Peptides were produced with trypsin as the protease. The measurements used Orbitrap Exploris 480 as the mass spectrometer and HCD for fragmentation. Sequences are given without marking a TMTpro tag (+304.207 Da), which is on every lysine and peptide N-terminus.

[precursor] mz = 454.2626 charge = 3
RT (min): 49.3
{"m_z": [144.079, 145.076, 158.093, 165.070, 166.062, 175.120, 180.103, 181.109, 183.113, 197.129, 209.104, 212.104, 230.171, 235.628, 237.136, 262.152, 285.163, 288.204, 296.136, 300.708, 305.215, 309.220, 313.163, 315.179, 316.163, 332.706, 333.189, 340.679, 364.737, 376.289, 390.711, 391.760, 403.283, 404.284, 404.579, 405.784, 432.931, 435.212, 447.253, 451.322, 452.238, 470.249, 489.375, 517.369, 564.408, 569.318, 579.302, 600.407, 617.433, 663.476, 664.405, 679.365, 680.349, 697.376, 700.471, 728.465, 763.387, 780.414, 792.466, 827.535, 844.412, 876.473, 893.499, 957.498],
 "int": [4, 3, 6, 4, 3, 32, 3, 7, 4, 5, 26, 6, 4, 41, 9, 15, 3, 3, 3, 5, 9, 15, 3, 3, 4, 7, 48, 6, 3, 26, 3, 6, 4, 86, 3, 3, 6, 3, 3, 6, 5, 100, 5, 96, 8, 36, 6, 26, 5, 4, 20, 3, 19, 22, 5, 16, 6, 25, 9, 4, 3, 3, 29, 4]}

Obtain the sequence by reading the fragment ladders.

The precursor appears at m/z 454.2626 with charge 3+; its neutral mass is 1359.766 Da.

Stepping through the y ions from the C-terminus, beginning from water plus a proton (19.018):
y1 175.120: +156.102 = R
y2 262.152: +87.032 = S
y3 333.189: +71.037 = A
y4 470.249: +137.060 = H
y5 569.318: +99.069 = V
y6 697.376: +128.058 = Q
y7 844.412: +147.036 = M(+15.99)
y8 957.498: +113.086 = L/I
From the last y ion up to MH+: 403.28 = V with the terminal +304.21

b series, N-terminal end first, starting from the mass of a proton (1.007):
b1 404.284: +403.277 = V with the terminal +304.21
b2 517.369: +113.085 = L/I
b3 664.405: +147.036 = M(+15.99)
b4 792.466: +128.061 = Q

Matched peptide: VLM(ox)QVHASR. Calculated mass: 1359.762 Da. The mass differences alone cannot distinguish L from I.

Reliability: 0.99
Peak labels:
  158.093 y1-NH3
  175.120 y1
  181.109 internal HA-CO
  209.104 internal HA
  235.628 y4^2
  237.136 internal VH
  262.152 y2
  285.163 y5^2
  296.136 internal HAS
  305.215 intact tag
  315.179 y3-H2O
  316.163 y3-NH3
  333.189 y3
  340.679 y6-NH3^2
  376.289 a1
  404.284 b1
  432.931 p-CH4SO^3
  452.238 y4-H2O
  470.249 y4
  489.375 a2
  517.369 b2
  569.318 y5
  600.407 b3-CH4SO
  664.405 b3
  679.365 y6-H2O
  680.349 y6-NH3
  697.376 y6
  728.465 b4-CH4SO
  780.414 y7-CH4SO
  792.466 b4
  827.535 b5-CH4SO
  844.412 y7
  893.499 y8-CH4SO
  957.498 y8